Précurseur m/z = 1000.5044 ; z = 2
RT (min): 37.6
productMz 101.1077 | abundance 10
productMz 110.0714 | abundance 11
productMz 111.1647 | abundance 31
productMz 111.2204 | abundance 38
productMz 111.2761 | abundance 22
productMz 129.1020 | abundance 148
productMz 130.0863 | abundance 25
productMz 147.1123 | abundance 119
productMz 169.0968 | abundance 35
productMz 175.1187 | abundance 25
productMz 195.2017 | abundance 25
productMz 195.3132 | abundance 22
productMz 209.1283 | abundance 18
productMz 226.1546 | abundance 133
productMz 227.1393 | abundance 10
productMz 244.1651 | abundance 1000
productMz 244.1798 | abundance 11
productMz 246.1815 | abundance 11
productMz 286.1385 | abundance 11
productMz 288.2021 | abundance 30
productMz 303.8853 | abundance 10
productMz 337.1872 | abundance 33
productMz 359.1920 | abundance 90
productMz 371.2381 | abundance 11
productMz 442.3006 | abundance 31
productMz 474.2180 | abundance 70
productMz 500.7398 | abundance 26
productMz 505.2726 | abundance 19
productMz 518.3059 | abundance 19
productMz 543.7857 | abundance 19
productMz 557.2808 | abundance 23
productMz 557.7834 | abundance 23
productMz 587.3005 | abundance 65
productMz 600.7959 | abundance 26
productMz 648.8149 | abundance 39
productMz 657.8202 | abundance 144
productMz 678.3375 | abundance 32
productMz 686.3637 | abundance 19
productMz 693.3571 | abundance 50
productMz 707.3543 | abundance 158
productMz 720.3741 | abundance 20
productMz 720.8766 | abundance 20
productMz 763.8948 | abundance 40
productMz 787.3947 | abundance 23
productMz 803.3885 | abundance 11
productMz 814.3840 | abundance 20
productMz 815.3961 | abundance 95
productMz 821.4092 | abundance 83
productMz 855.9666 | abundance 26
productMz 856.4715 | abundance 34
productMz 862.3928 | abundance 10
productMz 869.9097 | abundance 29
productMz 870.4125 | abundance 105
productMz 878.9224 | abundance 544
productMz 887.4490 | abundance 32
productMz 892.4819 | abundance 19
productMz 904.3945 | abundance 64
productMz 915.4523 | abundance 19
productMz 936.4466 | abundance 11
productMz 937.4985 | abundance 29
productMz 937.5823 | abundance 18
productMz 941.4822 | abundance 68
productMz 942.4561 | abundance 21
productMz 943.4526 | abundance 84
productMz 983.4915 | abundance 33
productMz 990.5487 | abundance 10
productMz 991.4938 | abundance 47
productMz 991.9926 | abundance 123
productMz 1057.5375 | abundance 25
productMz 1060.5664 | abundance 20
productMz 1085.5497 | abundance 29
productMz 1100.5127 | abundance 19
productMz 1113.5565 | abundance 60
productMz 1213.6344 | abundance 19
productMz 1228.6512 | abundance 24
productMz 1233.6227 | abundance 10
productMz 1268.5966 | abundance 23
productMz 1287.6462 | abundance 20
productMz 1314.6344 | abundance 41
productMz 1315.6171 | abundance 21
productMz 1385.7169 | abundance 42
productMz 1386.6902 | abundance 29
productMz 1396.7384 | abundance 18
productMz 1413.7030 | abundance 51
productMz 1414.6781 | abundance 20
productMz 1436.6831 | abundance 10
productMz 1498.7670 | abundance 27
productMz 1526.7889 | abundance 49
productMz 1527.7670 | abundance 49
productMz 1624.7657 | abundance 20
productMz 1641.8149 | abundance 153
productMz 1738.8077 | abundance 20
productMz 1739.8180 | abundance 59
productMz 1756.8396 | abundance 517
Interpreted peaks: imm K 101.11; imm H 110.07; y1-H2O 129.10; y1-NH3 130.09; y1 147.11; y2-H2O 226.15; y2-NH3 227.14; y2 244.17; y3 359.19; b3 371.24; y4 474.22; b8^2 500.74; b4 518.31; b9^2 557.28; b9^2 iso1 557.78; y5 587.30; b10^2 600.80; b11-H2O^2 648.81; b11^2 657.82; b5 678.34; y6 686.36; b12^2 707.35; b13^2 763.89; b6 815.40; b14^2 821.41; b15-H2O^2 869.91; y8-NH3 870.41; b15^2 878.92; y8 887.45; b7 943.45; y9-NH3 983.49; p-H2O^2 991.49; p-NH3^2 991.99; y10 1057.54; b9 1113.56; b11 1314.63; b12 1413.70; b13 1526.79; b14 1641.81; b15-NH3 1739.82; b15 1756.84
Best candidate: RLTFC(cam)HQGLSNVLDDPK 99%
Modified residues: carbamidomethylation on C5; Formula: C86H138N26O27S; Precursor error: -0.1 ppm; Share of listed intensity explained: 77%; Cleavages seen: 14 of 16; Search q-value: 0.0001; Source protein: Dipeptidyl peptidase 9 (DPP9, Q86TI2); Residues: 221-237; Species: Homo sapiens

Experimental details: organism=Homo sapiens. Experimental condition: material: right atrium biopsy; clinical group: mitral valve regurgitation; fraction: 12. Proteolysis was carried out with trypsin. Peptides were fragmented with HCD and the spectra were recorded on Q Exactive.